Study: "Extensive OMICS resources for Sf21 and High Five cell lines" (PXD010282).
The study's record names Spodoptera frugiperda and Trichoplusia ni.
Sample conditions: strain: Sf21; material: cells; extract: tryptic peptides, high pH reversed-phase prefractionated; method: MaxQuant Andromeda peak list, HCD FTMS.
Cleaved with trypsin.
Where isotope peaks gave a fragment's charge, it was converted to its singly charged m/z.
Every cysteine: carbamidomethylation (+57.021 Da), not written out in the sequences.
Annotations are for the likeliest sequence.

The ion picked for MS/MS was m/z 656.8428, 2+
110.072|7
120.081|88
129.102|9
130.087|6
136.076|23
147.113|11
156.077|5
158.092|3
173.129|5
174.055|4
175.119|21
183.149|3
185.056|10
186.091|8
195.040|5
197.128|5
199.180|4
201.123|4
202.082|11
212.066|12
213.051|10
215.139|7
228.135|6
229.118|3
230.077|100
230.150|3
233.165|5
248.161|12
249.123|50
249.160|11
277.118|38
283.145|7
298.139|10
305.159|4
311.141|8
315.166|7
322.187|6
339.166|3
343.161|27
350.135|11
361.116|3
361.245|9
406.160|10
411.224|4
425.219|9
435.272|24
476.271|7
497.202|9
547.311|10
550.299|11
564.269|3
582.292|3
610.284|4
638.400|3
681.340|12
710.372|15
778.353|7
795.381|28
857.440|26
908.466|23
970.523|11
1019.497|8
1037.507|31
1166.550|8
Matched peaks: {"147.113": "y1", "248.161": "y2", "361.245": "y3", "476.271": "y4", "547.311": "y5", "710.372": "y6", "857.440": "y7", "970.523": "y8", "230.077": "b2", "343.161": "b3", "129.102": "y1-H2O", "130.087": "y1-NH3", "230.150": "y2-H2O", "212.066": "b2-H2O", "213.051": "b2-NH3", "202.082": "a2", "315.166": "a3", "197.128": "int(LT-H2O)", "201.123": "int(DL-CO)", "215.139": "int(LT)", "228.135": "int(NL)", "229.118": "int(DL)", "283.145": "int(FY-CO)", "311.141": "int(FY)", "350.135": "int(YAD)", "497.202": "int(FYAD)", "120.081": "imm F", "136.076": "imm Y"}
Peptide call: DNLLFYADLTK
Est. probability: 0.99
Formula: C61H93N13O19
Calculated monoisotopic mass: 1311.6711 Da
Intensity explained: 54%
Bond coverage: 9 of 10
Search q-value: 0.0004
Observed mass: 1311.671 Da
Residues whose order the peaks leave open: D1-N2